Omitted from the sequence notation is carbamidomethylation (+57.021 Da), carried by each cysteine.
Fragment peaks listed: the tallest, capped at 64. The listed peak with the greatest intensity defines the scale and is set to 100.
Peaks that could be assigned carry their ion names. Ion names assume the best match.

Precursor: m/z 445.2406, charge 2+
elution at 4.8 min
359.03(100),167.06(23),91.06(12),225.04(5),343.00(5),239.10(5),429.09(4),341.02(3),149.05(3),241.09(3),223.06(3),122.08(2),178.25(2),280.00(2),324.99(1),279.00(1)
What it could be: {"NDQKKKE": "60%"}
Observed mass: 888.467 Da

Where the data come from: Organism of origin: Homo sapiens. Conditions of this sample: material: cell lysate affinity pull-down; extract: anti-HA pull-down. The sample was digested using Glu-C. Fragmentation was carried out by HCD, with Orbitrap Fusion Lumos as the instrument.